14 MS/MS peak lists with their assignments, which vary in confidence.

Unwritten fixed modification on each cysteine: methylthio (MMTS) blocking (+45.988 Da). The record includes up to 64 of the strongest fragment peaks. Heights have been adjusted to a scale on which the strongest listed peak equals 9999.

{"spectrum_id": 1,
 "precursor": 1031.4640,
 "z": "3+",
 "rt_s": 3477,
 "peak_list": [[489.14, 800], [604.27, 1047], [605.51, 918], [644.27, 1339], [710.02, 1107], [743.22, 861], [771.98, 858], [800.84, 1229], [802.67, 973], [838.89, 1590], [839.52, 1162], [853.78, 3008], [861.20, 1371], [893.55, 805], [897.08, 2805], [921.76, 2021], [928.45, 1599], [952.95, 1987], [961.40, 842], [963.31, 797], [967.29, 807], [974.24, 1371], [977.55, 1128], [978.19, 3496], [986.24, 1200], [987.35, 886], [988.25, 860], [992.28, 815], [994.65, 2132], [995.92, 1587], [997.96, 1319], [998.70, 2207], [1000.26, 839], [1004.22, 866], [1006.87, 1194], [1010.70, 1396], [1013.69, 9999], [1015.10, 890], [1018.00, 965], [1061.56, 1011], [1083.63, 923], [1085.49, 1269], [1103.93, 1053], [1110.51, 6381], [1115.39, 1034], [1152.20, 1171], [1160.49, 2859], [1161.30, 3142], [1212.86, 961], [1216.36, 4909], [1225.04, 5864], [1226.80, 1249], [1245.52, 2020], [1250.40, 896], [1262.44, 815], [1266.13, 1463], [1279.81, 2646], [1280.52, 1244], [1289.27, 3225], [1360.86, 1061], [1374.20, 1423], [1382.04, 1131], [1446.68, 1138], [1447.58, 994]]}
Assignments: 604.27 [y6]; 839.52 [y17²⁺]; 1110.51 [y21²⁺]; 1161.30 [y22²⁺ +T]; 1225.04 [y23²⁺ +Q]; 1289.27 [y24²⁺ +Q]; 1382.04 [y25²⁺ +W]; 1446.68 [y26²⁺ +E]; 998.70 [y27³⁺ +T]; 644.27 [b5]; 977.55 [b17²⁺]; 1245.52 [b22²⁺]
Putative peptide: VTEWQQTYTYDSGIHSGAN[+0.9840]TCVPSVSSK
Chance of being right: 0.65
Competing matches: VTEWQQTYTYDSGIHSGANTCVPSVSSK as its M+1 isotope 0.10; something else 0.25

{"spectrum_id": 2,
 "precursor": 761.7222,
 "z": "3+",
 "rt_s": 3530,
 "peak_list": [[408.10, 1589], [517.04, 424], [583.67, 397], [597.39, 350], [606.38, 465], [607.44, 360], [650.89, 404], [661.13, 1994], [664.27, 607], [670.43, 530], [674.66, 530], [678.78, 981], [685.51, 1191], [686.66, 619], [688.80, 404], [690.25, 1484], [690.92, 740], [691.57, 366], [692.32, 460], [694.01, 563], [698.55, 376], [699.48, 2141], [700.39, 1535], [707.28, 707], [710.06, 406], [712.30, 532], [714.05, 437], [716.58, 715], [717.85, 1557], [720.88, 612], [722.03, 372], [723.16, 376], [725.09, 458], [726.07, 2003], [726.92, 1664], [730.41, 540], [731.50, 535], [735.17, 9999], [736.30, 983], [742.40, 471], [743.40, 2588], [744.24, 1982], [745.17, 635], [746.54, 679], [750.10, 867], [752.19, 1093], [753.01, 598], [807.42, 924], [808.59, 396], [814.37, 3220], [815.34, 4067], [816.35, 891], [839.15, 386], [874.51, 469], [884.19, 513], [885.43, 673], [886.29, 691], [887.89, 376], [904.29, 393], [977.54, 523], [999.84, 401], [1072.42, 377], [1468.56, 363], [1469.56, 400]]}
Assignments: 815.34 [y7]; 408.10 [y7²⁺]; 1072.42 [y10 +DAA]; 650.89 [y12²⁺ +EV]; 814.37 [y15²⁺ +LNV]; 606.38 [b11²⁺]; 699.48 [b13²⁺ +DA]; 735.17 [b14²⁺ +A]; 726.07 [b14-H2O²⁺]; 690.25 [y19³⁺ or b13-H2O²⁺]; 816.35 [y7 iso1]
Putative peptide: SQLGDRLNVEVDAAPTVDLN[+0.9840]R
Chance of being right: 0.40
Competing matches: SQ[+0.9840]LGDRLNVEVDAAPTVDLNR 0.05; something else 0.55
The peaks do not settle the modification site.

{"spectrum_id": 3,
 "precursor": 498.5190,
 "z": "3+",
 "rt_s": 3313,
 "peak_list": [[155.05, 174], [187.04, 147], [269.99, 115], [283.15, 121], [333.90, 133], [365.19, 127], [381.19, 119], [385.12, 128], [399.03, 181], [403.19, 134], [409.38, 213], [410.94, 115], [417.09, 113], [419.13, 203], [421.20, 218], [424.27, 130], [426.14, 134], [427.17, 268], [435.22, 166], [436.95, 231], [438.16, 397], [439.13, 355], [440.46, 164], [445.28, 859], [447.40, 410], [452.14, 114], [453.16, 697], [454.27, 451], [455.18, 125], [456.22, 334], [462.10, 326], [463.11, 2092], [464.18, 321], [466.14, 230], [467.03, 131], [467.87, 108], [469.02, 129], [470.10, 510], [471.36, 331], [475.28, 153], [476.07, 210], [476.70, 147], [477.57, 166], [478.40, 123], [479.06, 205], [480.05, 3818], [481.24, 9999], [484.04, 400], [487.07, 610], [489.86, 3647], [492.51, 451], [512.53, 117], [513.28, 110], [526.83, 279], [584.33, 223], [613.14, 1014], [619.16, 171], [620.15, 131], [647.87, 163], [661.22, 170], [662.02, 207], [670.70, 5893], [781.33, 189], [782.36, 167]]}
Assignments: 526.83 [y8²⁺]; 584.33 [y9²⁺ +D]; 613.14 [y10²⁺ +G]; 670.70 [y11²⁺ +N[+0.9840]]; 438.16 [b8²⁺]
Putative peptide: GPN[+0.9840]GDCFHCPTPR
Chance of being right: 0.95
Theoretical neutral mass: 1492.5356 Da; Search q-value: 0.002; Order taken from the database: G1-P2, C6-H8, C9-R13

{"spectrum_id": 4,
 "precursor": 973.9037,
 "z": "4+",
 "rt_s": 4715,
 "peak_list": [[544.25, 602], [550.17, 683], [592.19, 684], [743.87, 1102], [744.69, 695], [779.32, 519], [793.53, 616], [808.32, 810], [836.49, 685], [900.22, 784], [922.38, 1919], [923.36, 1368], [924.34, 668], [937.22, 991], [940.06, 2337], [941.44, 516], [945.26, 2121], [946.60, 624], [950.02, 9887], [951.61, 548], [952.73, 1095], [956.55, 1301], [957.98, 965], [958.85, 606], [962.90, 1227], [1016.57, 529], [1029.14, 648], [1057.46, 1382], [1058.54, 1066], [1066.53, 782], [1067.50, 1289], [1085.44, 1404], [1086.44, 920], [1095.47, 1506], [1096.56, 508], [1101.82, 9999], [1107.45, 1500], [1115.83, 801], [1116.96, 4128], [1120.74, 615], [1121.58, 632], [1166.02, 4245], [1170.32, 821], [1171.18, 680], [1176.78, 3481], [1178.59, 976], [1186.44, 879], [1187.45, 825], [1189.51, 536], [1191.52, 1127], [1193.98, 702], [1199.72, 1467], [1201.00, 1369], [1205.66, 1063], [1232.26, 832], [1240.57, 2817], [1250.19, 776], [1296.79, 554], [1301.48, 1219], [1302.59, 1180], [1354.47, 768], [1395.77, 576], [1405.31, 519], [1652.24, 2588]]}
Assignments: nothing assigned
Putative peptide: not identified

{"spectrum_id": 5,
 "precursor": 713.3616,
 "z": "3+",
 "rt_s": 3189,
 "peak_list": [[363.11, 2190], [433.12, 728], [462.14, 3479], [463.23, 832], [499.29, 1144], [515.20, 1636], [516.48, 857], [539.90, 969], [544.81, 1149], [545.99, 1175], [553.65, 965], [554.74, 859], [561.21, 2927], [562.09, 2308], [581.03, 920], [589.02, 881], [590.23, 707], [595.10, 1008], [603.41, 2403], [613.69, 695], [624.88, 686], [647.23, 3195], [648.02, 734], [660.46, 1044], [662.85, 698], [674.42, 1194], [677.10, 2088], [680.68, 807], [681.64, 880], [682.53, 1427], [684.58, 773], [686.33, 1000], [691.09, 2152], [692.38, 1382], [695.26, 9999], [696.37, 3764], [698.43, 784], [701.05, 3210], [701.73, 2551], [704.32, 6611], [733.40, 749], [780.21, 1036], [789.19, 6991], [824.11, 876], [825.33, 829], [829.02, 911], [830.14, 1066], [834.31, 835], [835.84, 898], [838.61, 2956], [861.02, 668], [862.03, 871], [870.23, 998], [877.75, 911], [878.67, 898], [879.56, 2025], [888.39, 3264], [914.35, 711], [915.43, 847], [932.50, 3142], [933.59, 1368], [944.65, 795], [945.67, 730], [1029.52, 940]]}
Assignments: 363.11 [y3 +STR]; 462.14 [y4 +V]; 561.21 [y5 +V]; 553.65 [b10²⁺]; 603.41 [b11²⁺ +V]; 888.39 [b17²⁺]; 915.43 [y9-H2O]; 789.19 [y7 or b15²⁺]; 463.23 [y4 iso1]
Putative peptide: KTESIDVM[+15.9949]DAVGSN[+0.9840]IVVSTR
Chance of being right: 0.35
Competing matches: KTESIDVM[+15.9949]DAVGSNIVVSTR as its M+1 isotope 0.15; something else 0.50
A deamidated peptide is hard to tell from a heavier isotope of the unmodified one.

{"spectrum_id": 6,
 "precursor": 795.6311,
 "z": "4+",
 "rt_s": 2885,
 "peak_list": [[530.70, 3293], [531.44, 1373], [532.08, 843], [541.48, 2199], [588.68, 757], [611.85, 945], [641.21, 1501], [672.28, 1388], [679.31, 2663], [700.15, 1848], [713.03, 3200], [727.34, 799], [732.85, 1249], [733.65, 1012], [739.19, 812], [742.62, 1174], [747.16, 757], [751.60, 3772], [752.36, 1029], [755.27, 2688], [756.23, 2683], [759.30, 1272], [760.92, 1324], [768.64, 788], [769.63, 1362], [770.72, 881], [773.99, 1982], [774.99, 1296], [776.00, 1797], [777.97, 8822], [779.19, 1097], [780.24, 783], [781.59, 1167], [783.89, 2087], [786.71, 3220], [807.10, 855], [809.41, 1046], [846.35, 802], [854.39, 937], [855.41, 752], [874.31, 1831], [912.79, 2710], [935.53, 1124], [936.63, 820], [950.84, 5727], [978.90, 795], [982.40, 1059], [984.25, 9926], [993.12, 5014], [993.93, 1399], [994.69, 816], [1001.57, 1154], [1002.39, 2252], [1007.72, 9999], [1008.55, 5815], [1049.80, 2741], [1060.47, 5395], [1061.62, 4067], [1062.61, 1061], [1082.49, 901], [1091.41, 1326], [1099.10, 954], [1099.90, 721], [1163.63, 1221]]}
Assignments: 713.03 [y13²⁺]; 807.10 [y15²⁺ +TS]; 727.34 [b6]
Putative peptide: LDQELQQPQ[+0.9840]TQEKTSNSLTEDSKM[+15.9949]ANAK
Chance of being right: 0.15
Competing matches: LDQELQQPQTQ[+0.9840]EKTSNSLTEDSKM[+15.9949]ANAK 0.10; LDQELQQPQTQEKTSNSLTEDSKM[+15.9949]ANAK as its M+1 isotope 0.10; LDQELQQPQTQEKTSN[+0.9840]SLTEDSKM[+15.9949]ANAK 0.05; something else 0.60

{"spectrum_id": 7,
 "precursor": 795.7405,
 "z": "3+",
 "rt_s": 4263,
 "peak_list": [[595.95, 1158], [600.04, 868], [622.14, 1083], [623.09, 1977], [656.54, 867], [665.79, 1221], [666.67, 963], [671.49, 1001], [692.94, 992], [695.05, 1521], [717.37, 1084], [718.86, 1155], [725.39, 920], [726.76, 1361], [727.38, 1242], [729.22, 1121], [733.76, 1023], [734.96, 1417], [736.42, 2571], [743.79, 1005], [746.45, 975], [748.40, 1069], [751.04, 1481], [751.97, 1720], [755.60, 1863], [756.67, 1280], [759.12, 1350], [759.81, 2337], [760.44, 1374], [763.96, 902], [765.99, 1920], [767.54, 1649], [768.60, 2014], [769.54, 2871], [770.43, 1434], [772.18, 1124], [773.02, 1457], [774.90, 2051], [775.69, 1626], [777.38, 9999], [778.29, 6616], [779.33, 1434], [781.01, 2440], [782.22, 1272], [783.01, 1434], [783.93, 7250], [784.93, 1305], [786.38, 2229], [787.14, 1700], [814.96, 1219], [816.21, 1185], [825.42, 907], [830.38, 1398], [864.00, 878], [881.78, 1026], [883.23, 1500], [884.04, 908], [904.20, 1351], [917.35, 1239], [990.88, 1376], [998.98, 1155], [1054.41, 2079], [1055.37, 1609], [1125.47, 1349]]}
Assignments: 623.09 [y5]; 883.23 [y7 +FI]; 1054.41 [y9 +GN]; 1125.47 [y10 +A]; 769.54 [y14²⁺]; 665.79 [b13²⁺]; 884.04 [y7 iso1]; 1055.37 [y9 iso1]
Putative peptide: LGHTPDILINNAAGNFIM[+15.9949]ATER as its M+1 isotope
Chance of being right: 0.45
Competing matches: something else 0.55

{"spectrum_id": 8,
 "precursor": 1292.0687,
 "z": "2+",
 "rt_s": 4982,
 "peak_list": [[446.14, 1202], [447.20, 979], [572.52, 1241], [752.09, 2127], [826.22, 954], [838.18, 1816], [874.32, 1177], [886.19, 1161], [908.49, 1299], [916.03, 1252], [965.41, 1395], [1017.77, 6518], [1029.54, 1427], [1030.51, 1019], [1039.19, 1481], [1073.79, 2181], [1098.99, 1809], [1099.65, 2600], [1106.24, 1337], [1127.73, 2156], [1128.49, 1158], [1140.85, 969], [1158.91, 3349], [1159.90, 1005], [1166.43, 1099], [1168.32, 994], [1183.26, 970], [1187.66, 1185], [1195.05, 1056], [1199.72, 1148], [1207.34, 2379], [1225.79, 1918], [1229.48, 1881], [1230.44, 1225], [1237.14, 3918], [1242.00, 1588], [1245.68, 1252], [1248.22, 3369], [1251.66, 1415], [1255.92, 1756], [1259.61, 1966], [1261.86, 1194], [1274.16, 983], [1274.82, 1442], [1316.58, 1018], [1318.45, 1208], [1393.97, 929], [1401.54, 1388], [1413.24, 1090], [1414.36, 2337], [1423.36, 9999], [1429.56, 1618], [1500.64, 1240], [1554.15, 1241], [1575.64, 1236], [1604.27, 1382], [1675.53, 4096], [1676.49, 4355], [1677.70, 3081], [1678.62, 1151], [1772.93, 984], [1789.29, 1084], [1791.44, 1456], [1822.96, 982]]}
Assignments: 752.09 [y6]; 1029.54 [y8 +NY]; 1229.48 [y10 +EA]; 1316.58 [y11 +S]; 1429.56 [y12 +L]; 1675.53 [y14 +PC]; 838.18 [y14²⁺]; 1017.77 [y17²⁺ +PFN]; 1098.99 [y18²⁺ +Y]; 1248.22 [y21²⁺ +LQG]; 1030.51 [y8 iso1]; 1230.44 [y10 iso1]; 1676.49 [y14 iso1]
Putative peptide: SLQGYPFNPCLSEANYLEM[+15.9949]ESK as its M+1 isotope
Chance of being right: 0.98
Theoretical neutral mass: 2581.1175 Da; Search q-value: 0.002; Order taken from the database: L2-G4, P6-N8, P9-C10, E13-A14, N15-Y16, L17-K22

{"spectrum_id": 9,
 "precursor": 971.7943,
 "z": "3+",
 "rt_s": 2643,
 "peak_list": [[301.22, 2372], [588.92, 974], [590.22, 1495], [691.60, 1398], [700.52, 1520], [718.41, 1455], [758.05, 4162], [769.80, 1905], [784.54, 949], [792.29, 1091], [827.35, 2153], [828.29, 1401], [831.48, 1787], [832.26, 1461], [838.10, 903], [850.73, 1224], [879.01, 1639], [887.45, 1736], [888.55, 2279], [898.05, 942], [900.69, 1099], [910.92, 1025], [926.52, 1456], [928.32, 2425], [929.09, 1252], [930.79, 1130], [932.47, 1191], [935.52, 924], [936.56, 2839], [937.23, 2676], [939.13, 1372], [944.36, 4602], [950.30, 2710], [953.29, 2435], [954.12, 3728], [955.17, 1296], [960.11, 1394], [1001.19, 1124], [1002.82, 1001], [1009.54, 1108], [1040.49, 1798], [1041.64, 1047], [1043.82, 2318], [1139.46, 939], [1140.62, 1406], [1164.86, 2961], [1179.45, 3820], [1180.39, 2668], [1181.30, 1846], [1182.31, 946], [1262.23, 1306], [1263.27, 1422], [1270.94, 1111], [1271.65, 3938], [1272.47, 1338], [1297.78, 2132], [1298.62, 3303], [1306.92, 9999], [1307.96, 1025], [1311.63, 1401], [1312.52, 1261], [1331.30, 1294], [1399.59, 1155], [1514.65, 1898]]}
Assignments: 301.22 [y3 +PGK]; 827.35 [y8]; 926.52 [y9 +V]; 1040.49 [y10 +N]; 1139.46 [y11 +V]; 1311.63 [y13 +GD]; 900.69 [y18²⁺]; 1331.30 [y25²⁺]; 1271.65 [b11]; 1514.65 [b13 +QN[+0.9840]]; 758.05 [b13²⁺]; 887.45 [b16²⁺ +SGD]; 937.23 [b17²⁺ +V]; 1043.82 [b19²⁺ +NV]; 1164.86 [b21²⁺ +EI]; 1270.94 [b23²⁺ +NV]; 1306.92 [b24²⁺ +A]; 792.29 [b14-H2O²⁺]; 1262.23 [b23-H2O²⁺]; 1297.78 [b24-H2O²⁺]; 1399.59 [b12 or y26²⁺]; 828.29 [y8 iso1]; 1041.64 [y10 iso1]; 1272.47 [b11 iso1]; 1312.52 [y13 iso1]
Putative peptide: NHKEEM[+15.9949]SQLTGQN[+0.9840]SGDVNVEINVAPGK as its M+1 isotope
Chance of being right: 0.60
Competing matches: N[+0.9840]HKEEM[+15.9949]SQLTGQNSGDVN[+0.9840]VEINVAPGK 0.10; NHKEEM[+15.9949]SQ[+0.9840]LTGQNSGDVN[+0.9840]VEINVAPGK 0.10; something else 0.20

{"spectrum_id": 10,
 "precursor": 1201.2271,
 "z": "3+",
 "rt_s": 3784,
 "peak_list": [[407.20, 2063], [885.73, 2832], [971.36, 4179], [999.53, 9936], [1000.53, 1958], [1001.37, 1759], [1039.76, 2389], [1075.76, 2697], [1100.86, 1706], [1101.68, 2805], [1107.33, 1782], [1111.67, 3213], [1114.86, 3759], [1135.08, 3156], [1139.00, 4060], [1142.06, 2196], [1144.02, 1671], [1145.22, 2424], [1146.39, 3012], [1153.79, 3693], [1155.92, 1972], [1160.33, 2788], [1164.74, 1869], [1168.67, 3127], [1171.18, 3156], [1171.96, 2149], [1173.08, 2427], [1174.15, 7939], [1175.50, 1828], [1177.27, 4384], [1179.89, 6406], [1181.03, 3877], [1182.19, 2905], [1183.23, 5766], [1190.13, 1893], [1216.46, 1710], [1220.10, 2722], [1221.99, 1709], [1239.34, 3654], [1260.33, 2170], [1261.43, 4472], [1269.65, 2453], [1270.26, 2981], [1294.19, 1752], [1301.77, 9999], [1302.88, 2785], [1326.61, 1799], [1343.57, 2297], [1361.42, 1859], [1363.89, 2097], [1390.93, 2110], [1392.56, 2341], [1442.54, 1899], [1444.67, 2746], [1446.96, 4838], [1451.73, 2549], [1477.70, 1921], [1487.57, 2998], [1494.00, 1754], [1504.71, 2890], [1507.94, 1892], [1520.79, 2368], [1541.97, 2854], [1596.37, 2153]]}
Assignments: 1260.33 [y10]; 1139.00 [y28³⁺]; 1177.27 [y29³⁺ +D]; 1261.43 [b11]; 1114.86 [b19²⁺]; 1171.18 [b20²⁺ +L]; 1301.77 [b22²⁺ +NM[+15.9949]]; 1520.79 [b26²⁺]; 1477.70 [y24-H2O²⁺]; 1146.39 [y9 or b10]
Putative peptide: ADAQ[+0.9840]QNKFNKDQQSAFYEILNM[+15.9949]PNLNEEQR as its M+1 isotope
Chance of being right: 0.25
Competing matches: ADAQQNKFNKDQ[+0.9840]QSAFYEILNM[+15.9949]PNLNEEQR as its M+1 isotope 0.15; something else 0.60

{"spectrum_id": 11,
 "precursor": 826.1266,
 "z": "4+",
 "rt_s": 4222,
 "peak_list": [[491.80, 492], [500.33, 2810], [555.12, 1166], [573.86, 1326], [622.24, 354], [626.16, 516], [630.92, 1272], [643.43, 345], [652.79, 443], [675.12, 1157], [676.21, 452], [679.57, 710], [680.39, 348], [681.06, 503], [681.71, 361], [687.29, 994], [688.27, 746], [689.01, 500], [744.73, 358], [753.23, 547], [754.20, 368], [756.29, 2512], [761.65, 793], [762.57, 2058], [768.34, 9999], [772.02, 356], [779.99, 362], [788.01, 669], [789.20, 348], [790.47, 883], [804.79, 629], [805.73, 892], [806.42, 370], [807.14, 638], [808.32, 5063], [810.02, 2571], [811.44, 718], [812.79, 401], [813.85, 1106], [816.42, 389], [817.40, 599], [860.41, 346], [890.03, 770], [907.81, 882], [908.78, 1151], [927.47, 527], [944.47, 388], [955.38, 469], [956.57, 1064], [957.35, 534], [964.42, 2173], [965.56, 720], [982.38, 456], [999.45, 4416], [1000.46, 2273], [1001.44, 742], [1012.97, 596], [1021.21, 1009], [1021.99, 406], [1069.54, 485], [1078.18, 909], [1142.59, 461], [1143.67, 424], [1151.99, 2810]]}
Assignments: 675.12 [y5]; 999.45 [y8 +PNL]; 500.33 [y8²⁺]; 573.86 [y9²⁺ +M[+15.9949]]; 630.92 [y10²⁺ +N]; 687.29 [y11²⁺ +L]; 808.32 [y13²⁺ +EI]; 890.03 [y14²⁺ +Y]; 964.42 [b16²⁺]; 1021.21 [b17²⁺ +L]; 1078.18 [b18²⁺ +N]; 1151.99 [b19²⁺ +M[+15.9949]]; 676.21 [y5 iso1]; 1000.46 [y8 iso1]
Putative peptide: ADN[+0.9840]NFNKEQQNAFYEILNM[+15.9949]PNLNEEQR as its M+1 isotope
Chance of being right: 0.50
Competing matches: ADNNFNKEQ[+0.9840]QNAFYEILNM[+15.9949]PNLNEEQR as its M+1 isotope 0.40

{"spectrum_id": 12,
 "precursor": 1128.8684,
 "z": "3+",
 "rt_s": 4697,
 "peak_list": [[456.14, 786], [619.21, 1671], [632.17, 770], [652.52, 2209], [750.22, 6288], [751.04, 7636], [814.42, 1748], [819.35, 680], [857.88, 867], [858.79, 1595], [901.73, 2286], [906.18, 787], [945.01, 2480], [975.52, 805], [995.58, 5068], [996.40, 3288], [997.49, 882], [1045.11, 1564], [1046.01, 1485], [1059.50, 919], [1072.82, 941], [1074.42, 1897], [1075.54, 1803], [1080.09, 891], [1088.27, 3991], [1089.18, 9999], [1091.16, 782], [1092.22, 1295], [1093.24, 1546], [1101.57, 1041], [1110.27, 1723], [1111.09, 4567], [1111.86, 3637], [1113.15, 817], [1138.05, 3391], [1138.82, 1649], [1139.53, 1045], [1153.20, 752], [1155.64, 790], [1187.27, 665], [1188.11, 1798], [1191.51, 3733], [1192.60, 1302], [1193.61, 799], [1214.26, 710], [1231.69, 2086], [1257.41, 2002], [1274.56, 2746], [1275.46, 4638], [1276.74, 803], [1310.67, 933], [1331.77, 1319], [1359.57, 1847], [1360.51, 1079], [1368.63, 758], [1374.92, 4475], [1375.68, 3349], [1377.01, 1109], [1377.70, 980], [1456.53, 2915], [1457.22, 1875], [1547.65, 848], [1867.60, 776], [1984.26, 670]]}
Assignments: 632.17 [y6]; 652.52 [y12²⁺]; 750.22 [y14²⁺ +PV]; 814.42 [y15²⁺ +Q]; 857.88 [y16²⁺ +S]; 901.73 [y17²⁺ +S]; 945.01 [y18²⁺ +S]; 995.58 [y19²⁺ +T]; 1045.11 [y20²⁺ +V]; 1088.27 [y21²⁺ +S]; 1138.05 [y22²⁺ +V]; 1274.56 [y25²⁺ +SSV]; 1374.92 [y27²⁺ +SL]; 1456.53 [y28²⁺ +Y]; 1092.22 [b22²⁺]; 1377.01 [b27²⁺]; 456.14 [b5-H2O]; 619.21 [b6-H2O]; 819.35 [b8-H2O]; 1191.51 [b12-H2O]
Putative peptide: Q[+0.9840]SSGLYSLSSVVSVTSSSQPVTCNVAHPATN[+0.9840]TK
Chance of being right: 0.30
Competing matches: something else 0.70

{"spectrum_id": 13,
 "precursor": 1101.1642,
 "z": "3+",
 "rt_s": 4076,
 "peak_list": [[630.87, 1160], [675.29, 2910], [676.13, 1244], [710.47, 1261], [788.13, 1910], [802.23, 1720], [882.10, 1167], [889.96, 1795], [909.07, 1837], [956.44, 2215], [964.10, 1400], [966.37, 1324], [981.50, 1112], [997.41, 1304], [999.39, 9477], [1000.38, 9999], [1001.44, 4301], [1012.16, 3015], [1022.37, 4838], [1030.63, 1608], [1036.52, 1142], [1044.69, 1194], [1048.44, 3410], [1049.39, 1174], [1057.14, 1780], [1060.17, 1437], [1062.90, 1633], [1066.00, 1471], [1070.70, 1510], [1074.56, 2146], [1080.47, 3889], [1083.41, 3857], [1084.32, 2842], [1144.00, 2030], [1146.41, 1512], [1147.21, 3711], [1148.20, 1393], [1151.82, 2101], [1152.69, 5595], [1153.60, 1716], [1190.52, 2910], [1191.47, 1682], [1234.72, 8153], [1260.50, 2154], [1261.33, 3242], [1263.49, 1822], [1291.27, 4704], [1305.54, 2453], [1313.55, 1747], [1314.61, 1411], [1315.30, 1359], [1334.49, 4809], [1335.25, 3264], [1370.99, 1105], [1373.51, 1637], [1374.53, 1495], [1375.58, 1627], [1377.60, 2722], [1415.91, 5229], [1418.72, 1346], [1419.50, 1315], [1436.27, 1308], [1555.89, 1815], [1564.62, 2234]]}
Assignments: 675.29 [y5]; 999.39 [y8 +PNL]; 1146.41 [y9 +M[+15.9949]]; 1260.50 [y10 +N]; 630.87 [y10²⁺]; 1373.51 [y11 +L]; 889.96 [y14²⁺ +YEI]; 1313.55 [y21²⁺]; 1190.52 [b10]; 1305.54 [b11 +N[+0.9840]]; 981.50 [y8-H2O]; 1370.99 [b23²⁺ or y22²⁺]; 676.13 [y5 iso1]; 1191.47 [b10 iso1]; 1374.53 [y11 iso1]
Putative peptide: ADNNFNKEQ[+0.9840]QN[+0.9840]AFYEILNM[+15.9949]PNLNEEQR
Chance of being right: 0.20
Competing matches: ADNNFNKEQQ[+0.9840]N[+0.9840]AFYEILNM[+15.9949]PNLNEEQR 0.15; ADNNFNKEQ[+0.9840]Q[+0.9840]NAFYEILNM[+15.9949]PNLNEEQR 0.10; ADNNFNKEQ[+0.9840]QNAFYEILNM[+15.9949]PNLNEEQR as its M+1 isotope 0.10; something else 0.45

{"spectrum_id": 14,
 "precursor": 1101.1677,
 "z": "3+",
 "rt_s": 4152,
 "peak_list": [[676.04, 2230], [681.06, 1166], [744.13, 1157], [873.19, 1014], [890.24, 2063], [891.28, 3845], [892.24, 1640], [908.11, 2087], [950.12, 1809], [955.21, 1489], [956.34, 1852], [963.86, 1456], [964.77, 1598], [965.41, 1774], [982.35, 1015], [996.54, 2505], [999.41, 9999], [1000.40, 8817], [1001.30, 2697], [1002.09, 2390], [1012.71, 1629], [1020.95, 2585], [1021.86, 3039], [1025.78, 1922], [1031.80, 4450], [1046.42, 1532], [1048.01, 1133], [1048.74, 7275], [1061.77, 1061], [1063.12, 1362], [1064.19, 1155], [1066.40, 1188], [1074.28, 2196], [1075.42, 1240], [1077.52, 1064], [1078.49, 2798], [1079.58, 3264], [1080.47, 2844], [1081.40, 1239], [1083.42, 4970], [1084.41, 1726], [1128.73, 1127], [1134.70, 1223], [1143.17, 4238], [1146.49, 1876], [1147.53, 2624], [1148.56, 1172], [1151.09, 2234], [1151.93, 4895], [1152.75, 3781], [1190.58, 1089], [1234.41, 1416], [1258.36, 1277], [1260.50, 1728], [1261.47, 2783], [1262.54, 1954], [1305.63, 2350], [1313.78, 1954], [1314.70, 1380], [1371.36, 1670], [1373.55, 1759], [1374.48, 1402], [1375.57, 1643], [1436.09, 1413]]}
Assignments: 1147.53 [y9]; 1261.47 [y10 +N]; 999.41 [y16²⁺]; 1151.09 [b19²⁺]; 982.35 [y8-H2O]; 676.04 [y5 or b6]; 963.86 [y15²⁺ or b16²⁺]; 1148.56 [y9 iso1]; 1262.54 [y10 iso1]
Putative peptide: ADNNFNKEQQNAFYEILNM[+15.9949]PNLN[+0.9840]EEQR as its M+1 isotope
Chance of being right: 0.20
Competing matches: ADNNFNKEQ[+0.9840]QNAFYEILNM[+15.9949]PNLNEEQR as its M+1 isotope 0.15; ADNNFNKEQQ[+0.9840]NAFYEILN[+0.9840]M[+15.9949]PNLNEEQR 0.05; something else 0.60

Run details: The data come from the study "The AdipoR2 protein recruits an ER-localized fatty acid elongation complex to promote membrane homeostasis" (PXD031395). The study covers Caenorhabditis elegans and Homo sapiens. Anti-HA co-immunoprecipitation proteomics to find interaction partners of the membrane fluidity regulators AdipoR2 (HA-tagged, stably expressed in HEK293 cells, with or without palmitic acid) and its C. elegans homolog PAQR-2 (endogenously HA-tagged). Tagged samples were compared with untagged controls in two independent rounds per organism. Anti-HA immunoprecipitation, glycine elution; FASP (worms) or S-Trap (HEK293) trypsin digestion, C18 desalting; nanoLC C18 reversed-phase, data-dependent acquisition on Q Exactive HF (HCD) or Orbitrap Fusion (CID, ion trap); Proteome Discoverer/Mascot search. Proteins were proteolysed with trypsin. Peptide fragmentation: CID. MS2 resolution: low (0.5 m/z tolerance).